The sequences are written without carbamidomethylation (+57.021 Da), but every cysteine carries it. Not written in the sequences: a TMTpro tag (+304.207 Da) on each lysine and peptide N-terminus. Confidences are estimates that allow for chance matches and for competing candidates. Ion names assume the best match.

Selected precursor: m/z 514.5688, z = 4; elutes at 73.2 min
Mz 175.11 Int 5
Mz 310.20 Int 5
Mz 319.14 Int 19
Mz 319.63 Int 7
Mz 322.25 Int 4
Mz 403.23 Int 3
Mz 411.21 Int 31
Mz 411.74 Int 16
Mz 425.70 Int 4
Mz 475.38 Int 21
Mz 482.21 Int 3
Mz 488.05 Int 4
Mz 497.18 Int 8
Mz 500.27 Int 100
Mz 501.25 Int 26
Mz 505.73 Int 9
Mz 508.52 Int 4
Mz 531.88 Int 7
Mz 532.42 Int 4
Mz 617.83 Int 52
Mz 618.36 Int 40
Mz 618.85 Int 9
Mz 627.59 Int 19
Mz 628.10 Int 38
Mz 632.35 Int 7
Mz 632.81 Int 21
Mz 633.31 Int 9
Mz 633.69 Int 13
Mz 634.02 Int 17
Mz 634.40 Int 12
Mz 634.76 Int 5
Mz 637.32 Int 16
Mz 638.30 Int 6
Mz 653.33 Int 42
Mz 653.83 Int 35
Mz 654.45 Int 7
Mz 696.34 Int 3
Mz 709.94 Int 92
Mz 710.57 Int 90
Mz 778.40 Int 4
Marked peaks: y1 +R = 175.11, y3 +LD = 403.23, y4 +P = 500.27, y5 +H = 637.32, y5++ = 319.14, y7++ +AL = 411.21, y9++ +GD = 497.18, b3++ +KLV = 475.38, b4++ +I = 531.88, b6++ +GD = 617.83, b7++ +A = 653.33, b8++ +L = 709.94, b9++ +H = 778.40, b12+++ +PLD = 628.10, y4-H2O = 482.21, y4 iso1 = 501.25, y5 iso1 = 638.30
First choice: KLVIGDALHPLDR
Estimated confidence: 0.99
Modified residues: only the fixed ones
Chemical formula: C81[13C]14H161N21[15N]4O24
Calculated monoisotopic mass: 2054.2497 Da
Precursor error: -1.8 ppm
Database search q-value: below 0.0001
Source protein: Beta-lactamase (KY5_5681c, A0A291QG68)
Residues whose order the peaks leave open: K1-V3, G5-D6, L11-D12

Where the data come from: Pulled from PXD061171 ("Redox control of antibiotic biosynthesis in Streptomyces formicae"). Biological source: Streptomyces formicae. Sample details: material: whole-cell biomass; medium: SFM agar; time: 5 days growth. Protein cleavage by trypsin. MS/MS on Orbitrap Eclipse, fragmentation by CID. MS2 resolution: low (0.5 m/z tolerance).